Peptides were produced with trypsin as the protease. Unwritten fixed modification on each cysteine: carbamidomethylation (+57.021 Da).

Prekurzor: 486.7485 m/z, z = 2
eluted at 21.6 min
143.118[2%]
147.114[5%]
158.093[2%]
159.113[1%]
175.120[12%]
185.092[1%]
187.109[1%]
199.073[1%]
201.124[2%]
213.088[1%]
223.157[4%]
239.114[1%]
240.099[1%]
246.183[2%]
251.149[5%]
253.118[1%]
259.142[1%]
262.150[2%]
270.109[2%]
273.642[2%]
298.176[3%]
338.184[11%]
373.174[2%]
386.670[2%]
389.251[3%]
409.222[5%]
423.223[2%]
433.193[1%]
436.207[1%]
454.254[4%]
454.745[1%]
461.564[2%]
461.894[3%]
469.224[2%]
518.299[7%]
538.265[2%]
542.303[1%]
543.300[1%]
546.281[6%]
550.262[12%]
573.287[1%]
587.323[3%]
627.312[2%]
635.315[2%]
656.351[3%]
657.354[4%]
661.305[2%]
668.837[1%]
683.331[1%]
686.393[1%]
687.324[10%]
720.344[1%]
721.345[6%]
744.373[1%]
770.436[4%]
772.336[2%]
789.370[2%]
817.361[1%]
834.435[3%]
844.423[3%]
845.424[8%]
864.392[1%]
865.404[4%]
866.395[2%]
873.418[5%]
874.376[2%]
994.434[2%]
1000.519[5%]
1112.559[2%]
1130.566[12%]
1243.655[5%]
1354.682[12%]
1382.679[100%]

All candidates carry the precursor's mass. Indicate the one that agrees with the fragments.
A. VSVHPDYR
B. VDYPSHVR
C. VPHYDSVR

A, sequence VSVHPDYR.

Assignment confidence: 0.99
Matched peaks:
y1-NH3 158.09
a2 159.11
y1 175.12
b2 187.11
y2 338.18
y4 550.26
b6 635.32
y5 687.32
y7 873.42